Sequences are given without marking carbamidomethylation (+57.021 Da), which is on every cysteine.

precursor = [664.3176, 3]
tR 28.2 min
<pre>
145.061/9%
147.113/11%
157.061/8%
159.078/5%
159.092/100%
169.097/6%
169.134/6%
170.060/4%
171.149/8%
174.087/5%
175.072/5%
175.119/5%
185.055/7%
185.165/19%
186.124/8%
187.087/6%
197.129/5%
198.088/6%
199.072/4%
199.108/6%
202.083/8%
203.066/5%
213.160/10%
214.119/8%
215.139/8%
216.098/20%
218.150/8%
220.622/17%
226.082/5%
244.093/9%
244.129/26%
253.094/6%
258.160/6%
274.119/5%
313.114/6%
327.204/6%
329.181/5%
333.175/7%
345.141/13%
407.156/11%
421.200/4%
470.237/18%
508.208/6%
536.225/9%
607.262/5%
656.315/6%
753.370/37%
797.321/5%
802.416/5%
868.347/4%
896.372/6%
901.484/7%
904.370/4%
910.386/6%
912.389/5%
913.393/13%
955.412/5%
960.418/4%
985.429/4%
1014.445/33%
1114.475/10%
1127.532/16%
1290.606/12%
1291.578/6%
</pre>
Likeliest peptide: SGVLTNEYITCPWHDAK (99%)
Theoretical neutral mass: 1989.9255 Da; Explained intensity: 67%; Bond coverage: 12 of 16; From protein: Apoptosis-inducing factor, putative (PF3D7_0720400, Q8IBP8); Taxon: Plasmodium falciparum; Precursor neutral mass: 1989.931 Da
Fragment assignments: y1 at 147.113; y2 at 218.150; y3 at 333.175; y4 at 470.237; y5 at 656.315; y6 at 753.370; y7 at 913.393; y8 at 1014.445; y9 at 1127.532; y10 at 1290.606; b2 at 145.061; b3 at 244.129; y7-NH3 at 896.372; int. VL-CO at 185.165; int. LT-H2O at 197.129; int. TN-H2O at 198.088; int. VL at 213.160; int. LT at 215.139; int. TN at 216.098; int. NE-H2O at 226.082; int. NE at 244.093; int. HD at 253.094; int. LTN at 329.181; int. TNE at 345.141; int. NEY at 407.156; int. PWH at 421.200; int. PWHD at 536.225; int. PWHDA at 607.262; immonium W at 159.092

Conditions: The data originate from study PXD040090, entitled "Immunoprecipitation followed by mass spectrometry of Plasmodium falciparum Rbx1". Taxonomy: Plasmodium falciparum 3D7. Conditions of this sample: treatment: Myc-Trap immunoprecipitation; extract: anti-Myc immunoprecipitate eluate. The peptides result from digestion with trypsin. MS2 spectra: HCD, acquired on Q Exactive HF.